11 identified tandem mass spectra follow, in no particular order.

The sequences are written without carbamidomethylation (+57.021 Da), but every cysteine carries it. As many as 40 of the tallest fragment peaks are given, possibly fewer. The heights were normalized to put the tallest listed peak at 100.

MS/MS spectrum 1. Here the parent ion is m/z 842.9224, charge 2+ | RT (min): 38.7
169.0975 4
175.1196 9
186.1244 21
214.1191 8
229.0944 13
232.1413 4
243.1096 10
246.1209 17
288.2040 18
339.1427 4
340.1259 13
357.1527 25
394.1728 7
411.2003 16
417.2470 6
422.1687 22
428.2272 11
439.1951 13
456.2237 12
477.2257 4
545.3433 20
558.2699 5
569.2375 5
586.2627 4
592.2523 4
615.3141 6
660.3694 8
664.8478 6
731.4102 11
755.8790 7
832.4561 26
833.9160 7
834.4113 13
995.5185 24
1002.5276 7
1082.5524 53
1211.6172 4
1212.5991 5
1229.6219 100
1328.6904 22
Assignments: 175.1196 -> y1 +R, 288.2040 -> y2 +I, 417.2470 -> y3 +E, 545.3433 -> y4 +K, 660.3694 -> y5 +N[+0.9840], 731.4102 -> y6 +A, 832.4561 -> y7 +T, 995.5185 -> y8 +Y, 1082.5524 -> y9 +S, 1229.6219 -> y10 +F, 615.3141 -> y10(2+), 1328.6904 -> y11 +V, 664.8478 -> y11(2+), 229.0944 -> b3 +GGN, 357.1527 -> b4 +Q, 456.2237 -> b5 +V, 1211.6172 -> y10-H2O, 1212.5991 -> y10-NH3, 339.1427 -> b4-H2O, 340.1259 -> b4-NH3, 439.1951 -> b5-NH3, 586.2627 -> b6-NH3, 428.2272 -> a5, 833.9160 -> p-H2O(2+), 834.4113 -> p-NH3(2+), 243.1096 -> int. NQ
Peptide matches: {"GGNQVFSYTAN[+0.9840]KEIR": 0.99}
Protein's organism: Homo sapiens

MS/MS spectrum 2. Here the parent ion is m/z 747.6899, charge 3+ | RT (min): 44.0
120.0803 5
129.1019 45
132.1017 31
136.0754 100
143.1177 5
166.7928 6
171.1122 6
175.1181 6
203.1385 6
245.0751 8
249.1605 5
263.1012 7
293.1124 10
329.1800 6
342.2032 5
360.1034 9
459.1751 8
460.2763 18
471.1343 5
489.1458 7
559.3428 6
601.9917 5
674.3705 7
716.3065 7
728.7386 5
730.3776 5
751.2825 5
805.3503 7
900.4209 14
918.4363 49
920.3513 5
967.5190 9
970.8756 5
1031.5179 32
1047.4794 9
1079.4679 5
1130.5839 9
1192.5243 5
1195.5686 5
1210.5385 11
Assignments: 132.1017 -> y1 +I, 203.1385 -> y2 +A, 460.2763 -> y4 +KE, 559.3428 -> y5 +V, 674.3705 -> y6 +D, 1047.4794 -> y9 +EDE, 1210.5385 -> y10 +Y, 171.1122 -> b2 +LG, 918.4363 -> b8, 1031.5179 -> b9 +I, 1192.5243 -> y10-H2O, 900.4209 -> b8-H2O, 967.5190 -> b9-CH4SO, 1130.5839 -> b10-CH4SO, 143.1177 -> a2, 245.0751 -> int. ED, 293.1124 -> int. YE, 329.1800 -> int. KEA, 360.1034 -> int. DED, 489.1458 -> int. EDED, 136.0754 -> immonium Y
Peptide matches: {"LGLM[+15.9949]RDDTIYEDEDVKEAI": 0.95}
Protein's organism: Homo sapiens

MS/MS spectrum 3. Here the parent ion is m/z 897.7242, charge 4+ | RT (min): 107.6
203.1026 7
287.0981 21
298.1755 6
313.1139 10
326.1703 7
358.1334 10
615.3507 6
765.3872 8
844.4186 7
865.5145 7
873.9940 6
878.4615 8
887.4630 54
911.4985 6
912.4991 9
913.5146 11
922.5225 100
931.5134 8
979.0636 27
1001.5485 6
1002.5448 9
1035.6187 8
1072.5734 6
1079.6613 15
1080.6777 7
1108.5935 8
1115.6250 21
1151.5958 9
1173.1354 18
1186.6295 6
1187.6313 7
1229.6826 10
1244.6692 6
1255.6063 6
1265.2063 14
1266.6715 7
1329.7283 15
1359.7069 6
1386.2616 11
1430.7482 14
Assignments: 1079.6613 -> y9, 873.9940 -> y15(2+), 922.5225 -> y16(2+) +P, 615.3507 -> y16(3+), 979.0636 -> y17(2+) +L, 1035.6187 -> y18(2+) +I, 1115.6250 -> y19(2+) +C, 1173.1354 -> y20(2+) +D, 1229.6826 -> y21(2+) +L, 1265.2063 -> y22(2+) +A, 1329.7283 -> y23(2+) +E, 1386.2616 -> y24(2+) +L, 287.0981 -> b3 +DGN, 358.1334 -> b4 +A, 913.5146 -> y16-H2O(2+), 203.1026 -> int. TT
Peptide matches: {"DGNASGTTLLEALDCILPPTRPTDKPLRLPLQD": 0.90}

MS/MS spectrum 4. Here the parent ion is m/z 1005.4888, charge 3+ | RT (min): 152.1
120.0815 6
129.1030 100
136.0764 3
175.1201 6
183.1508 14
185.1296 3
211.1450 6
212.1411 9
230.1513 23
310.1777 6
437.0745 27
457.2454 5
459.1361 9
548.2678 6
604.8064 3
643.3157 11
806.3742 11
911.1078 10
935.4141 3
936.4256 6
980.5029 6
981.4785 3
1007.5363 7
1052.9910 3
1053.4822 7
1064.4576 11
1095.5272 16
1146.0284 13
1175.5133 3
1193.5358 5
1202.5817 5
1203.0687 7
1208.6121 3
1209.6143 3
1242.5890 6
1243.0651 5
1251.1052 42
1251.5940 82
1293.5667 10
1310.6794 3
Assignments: 310.1777 -> y2 +YK, 457.2454 -> y3 +F, 643.3157 -> y5 +GE, 806.3742 -> y6 +Y, 935.4141 -> y7 +E, 1064.4576 -> y8 +E, 1293.5667 -> y10 +TQ, 1052.9910 -> y17(2+), 1146.0284 -> y18(2+) +W, 1202.5817 -> y19(2+) +I, 1251.1052 -> y20(2+) +P, 129.1030 -> y1-H2O, 1175.5133 -> y9-NH3, 1193.5358 -> y19-H2O(2+), 1242.5890 -> y20-NH3(2+), 120.0815 -> immonium F, 136.0764 -> immonium Y
Peptide matches: {"[+42.0106]-NKTKPIWTRNPDDITQEEYGEFYK": 0.90}
Protein's organism: Homo sapiens

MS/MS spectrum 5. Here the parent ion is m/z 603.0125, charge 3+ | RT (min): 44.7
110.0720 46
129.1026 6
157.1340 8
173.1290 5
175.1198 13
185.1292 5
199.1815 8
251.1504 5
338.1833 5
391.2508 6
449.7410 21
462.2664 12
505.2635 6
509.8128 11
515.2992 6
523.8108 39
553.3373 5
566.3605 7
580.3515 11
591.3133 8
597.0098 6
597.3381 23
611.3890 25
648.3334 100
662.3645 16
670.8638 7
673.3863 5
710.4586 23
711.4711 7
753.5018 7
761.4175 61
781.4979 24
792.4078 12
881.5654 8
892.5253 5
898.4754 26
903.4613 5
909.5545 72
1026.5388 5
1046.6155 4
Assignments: 175.1198 -> y1 +R, 462.2664 -> y4 +STV, 591.3133 -> y5 +E, 648.3334 -> y6 +G, 761.4175 -> y7 +L, 898.4754 -> y8 +H, 449.7410 -> y8(2+), 1026.5388 -> y9 +Q, 611.3890 -> b5, 710.4586 -> b6 +V, 781.4979 -> b7 +A, 391.2508 -> b7(2+), 909.5545 -> b8 +Q, 1046.6155 -> b9 +H, 523.8108 -> b9(2+), 580.3515 -> b10(2+) +L, 673.3863 -> b12(2+) +GE, 505.2635 -> y9-NH3(2+), 892.5253 -> b8-NH3, 515.2992 -> b9-NH3(2+), 753.5018 -> a7, 881.5654 -> a8, 597.0098 -> p-H2O(3+), 597.3381 -> p-NH3(3+), 251.1504 -> int. HL, 110.0720 -> immonium H
Peptide matches: {"RLVLEVAQHLGESTVR": 0.99}
Protein's organism: Homo sapiens

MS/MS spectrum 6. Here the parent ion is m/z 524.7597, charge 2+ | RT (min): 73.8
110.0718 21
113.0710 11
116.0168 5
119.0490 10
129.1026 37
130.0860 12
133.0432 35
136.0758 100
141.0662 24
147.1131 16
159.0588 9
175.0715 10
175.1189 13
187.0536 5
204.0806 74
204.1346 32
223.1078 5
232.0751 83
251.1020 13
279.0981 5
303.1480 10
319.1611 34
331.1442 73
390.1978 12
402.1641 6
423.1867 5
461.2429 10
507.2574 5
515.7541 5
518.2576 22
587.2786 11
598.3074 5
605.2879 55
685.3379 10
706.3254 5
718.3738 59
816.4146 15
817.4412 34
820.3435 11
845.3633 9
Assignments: 147.1131 -> y1 +K, 204.1346 -> y2 +G, 319.1611 -> y3 +N[+0.9840], 390.1978 -> y4 +A, 518.2576 -> y6 +GA, 605.2879 -> y7 +S, 303.1480 -> y7(2+), 718.3738 -> y8 +L, 817.4412 -> y9 +V, 232.0751 -> b2 +CA, 331.1442 -> b3 +V, 129.1026 -> y1-H2O, 130.0860 -> y1-NH3, 587.2786 -> y7-H2O, 133.0432 -> a1, 204.0806 -> a2, 515.7541 -> p-H2O(2+)
Peptide matches: {"CAVLSGAAN[+0.9840]GK": 0.99}
Protein's organism: Homo sapiens

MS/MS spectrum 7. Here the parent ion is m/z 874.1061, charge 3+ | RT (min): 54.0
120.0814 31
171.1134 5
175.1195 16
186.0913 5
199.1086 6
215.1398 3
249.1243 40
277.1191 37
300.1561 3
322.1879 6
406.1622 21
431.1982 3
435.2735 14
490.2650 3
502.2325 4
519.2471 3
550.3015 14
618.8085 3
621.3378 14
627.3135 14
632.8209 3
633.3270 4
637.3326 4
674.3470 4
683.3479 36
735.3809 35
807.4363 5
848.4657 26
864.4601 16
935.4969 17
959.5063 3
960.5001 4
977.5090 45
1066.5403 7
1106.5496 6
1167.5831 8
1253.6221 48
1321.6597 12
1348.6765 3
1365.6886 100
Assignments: 175.1195 -> y1 +R, 322.1879 -> y2 +F, 435.2735 -> y3 +L, 550.3015 -> y4 +D, 621.3378 -> y5 +A, 735.3809 -> y6 +N, 848.4657 -> y7 +L, 977.5090 -> y8 +E, 1106.5496 -> y9 +E, 1253.6221 -> y10 +F, 627.3135 -> y10(2+), 959.5063 -> y8-H2O, 215.1398 -> int. IT, 249.1243 -> int. FE-CO, 277.1191 -> int. FE, 300.1561 -> int. ADL, 406.1622 -> int. FEE, 519.2471 -> int. FEEL, 120.0814 -> immonium F
Peptide matches: {"[+43.0058]-IDFYTSITRARFEELNADLFR": 0.90}
Protein's organism: Homo sapiens

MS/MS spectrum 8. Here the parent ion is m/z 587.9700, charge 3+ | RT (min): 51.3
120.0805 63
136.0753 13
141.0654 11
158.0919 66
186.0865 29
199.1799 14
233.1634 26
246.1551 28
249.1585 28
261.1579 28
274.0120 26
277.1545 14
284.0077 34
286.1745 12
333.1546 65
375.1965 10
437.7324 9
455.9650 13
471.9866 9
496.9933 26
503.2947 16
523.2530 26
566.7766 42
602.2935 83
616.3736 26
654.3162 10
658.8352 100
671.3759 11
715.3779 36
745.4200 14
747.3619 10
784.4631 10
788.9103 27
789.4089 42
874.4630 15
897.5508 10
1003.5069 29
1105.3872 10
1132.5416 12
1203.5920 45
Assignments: 246.1551 -> y2 +AR, 375.1965 -> y3 +E, 503.2947 -> y4 +K, 616.3736 -> y5 +L, 745.4200 -> y6 +E, 874.4630 -> y7 +E, 437.7324 -> y7(2+), 1003.5069 -> y8 +E, 1132.5416 -> y9 +E, 566.7766 -> y9(2+), 1203.5920 -> y10 +A, 602.2935 -> y10(2+), 658.8352 -> y11(2+) +I, 715.3779 -> y12(2+) +L, 788.9103 -> y13(2+) +F, 186.0865 -> b2 +NA, 333.1546 -> b3 +F, 158.0919 -> a2, 233.1634 -> int. FL-CO, 261.1579 -> int. FL, 120.0805 -> immonium F, 789.4089 -> y13(2+) 13C
Peptide matches: {"NAFLIAEEEELKEAR": 0.99}
Protein's organism: Homo sapiens

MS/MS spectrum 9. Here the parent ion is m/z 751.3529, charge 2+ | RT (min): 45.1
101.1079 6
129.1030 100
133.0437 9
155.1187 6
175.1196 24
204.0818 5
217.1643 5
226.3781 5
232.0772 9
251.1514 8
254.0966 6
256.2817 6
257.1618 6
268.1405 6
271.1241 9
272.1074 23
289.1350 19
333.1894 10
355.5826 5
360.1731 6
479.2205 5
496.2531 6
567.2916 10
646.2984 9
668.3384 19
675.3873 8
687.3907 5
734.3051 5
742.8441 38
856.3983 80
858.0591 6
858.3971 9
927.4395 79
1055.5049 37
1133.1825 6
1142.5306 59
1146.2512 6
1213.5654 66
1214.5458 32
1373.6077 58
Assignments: 175.1196 -> y1 +R, 333.1894 -> y3 +GT, 496.2531 -> y4 +Y, 567.2916 -> y5 +A, 668.3384 -> y6 +T, 856.3983 -> y8 +GM, 927.4395 -> y9 +A, 1055.5049 -> y10 +Q, 1142.5306 -> y11 +S, 1213.5654 -> y12 +A, 1373.6077 -> y13 +C, 289.1350 -> b2 +KC, 360.1731 -> b3 +A, 646.2984 -> b6 +SQA, 271.1241 -> b2-H2O, 272.1074 -> b2-NH3, 101.1079 -> a1, 742.8441 -> p-NH3(2+), 204.0818 -> int. CA-CO, 232.0772 -> int. CA, 133.0437 -> immonium C(cam)
Peptide matches: {"KCASQAGMTAYGTR": 0.99}
Protein's organism: Homo sapiens

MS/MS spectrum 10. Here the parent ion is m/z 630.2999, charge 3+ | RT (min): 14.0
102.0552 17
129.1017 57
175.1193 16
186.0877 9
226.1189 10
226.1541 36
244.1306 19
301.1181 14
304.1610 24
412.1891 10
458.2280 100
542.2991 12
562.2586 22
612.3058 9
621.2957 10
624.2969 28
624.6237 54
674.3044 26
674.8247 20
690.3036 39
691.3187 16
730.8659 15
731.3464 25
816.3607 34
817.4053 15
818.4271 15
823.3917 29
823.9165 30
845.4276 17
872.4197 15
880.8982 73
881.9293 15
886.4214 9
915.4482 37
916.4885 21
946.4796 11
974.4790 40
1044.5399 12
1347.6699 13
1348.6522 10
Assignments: 175.1193 -> y1 +R, 304.1610 -> y2 +E, 690.3036 -> y5 +QEE, 915.4482 -> y7 +PK, 458.2280 -> y7(2+), 674.3044 -> y11(2+), 823.3917 -> y14(2+) +GQI, 880.8982 -> y15(2+) +N[+0.9840], 244.1306 -> b2 +KN[+0.9840], 542.2991 -> b5 +GQI, 226.1189 -> b2-H2O, 412.1891 -> b4-NH3, 612.3058 -> b6-NH3, 624.2969 -> p-H2O(3+), 624.6237 -> p-NH3(3+), 186.0877 -> int. GQ, 226.1541 -> int. PK, 102.0552 -> immonium E
Peptide matches: {"KN[+0.9840]GQISSEEPKQEEER": 0.90}
Protein's organism: Homo sapiens

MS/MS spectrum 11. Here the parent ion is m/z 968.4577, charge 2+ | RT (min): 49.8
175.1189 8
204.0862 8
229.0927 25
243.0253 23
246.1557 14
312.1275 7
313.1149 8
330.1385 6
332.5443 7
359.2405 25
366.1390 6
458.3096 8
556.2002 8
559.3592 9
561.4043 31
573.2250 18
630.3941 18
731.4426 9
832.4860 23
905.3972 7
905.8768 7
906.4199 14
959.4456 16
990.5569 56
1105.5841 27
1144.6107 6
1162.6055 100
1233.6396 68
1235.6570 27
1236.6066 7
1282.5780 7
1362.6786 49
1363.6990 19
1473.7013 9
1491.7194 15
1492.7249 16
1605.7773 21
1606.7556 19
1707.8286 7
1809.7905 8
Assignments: 175.1189 -> y1 +R, 246.1557 -> y2 +A, 359.2405 -> y3 +L, 458.3096 -> y4 +V, 559.3592 -> y5 +T, 630.3941 -> y6 +A, 731.4426 -> y7 +T, 832.4860 -> y8 +T, 990.5569 -> y10 +GT, 1105.5841 -> y11 +D, 1162.6055 -> y12 +G, 1233.6396 -> y13 +A, 1362.6786 -> y14 +E, 1491.7194 -> y15 +E, 1605.7773 -> y16 +N, 229.0927 -> b2 +NN, 330.1385 -> b3 +T, 573.2250 -> b5 +NE, 1144.6107 -> y12-H2O, 1473.7013 -> y15-H2O, 312.1275 -> b3-H2O, 313.1149 -> b3-NH3, 556.2002 -> b5-NH3, 959.4456 -> p-NH3(2+), 1492.7249 -> y15 13C
Peptide matches: {"NNTNEEAGDGTTTATVLAR picked at isotope +1": 0.90}
Protein's organism: Homo sapiens

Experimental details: The sample was obtained from Homo sapiens. Peptide fragmentation: HCD.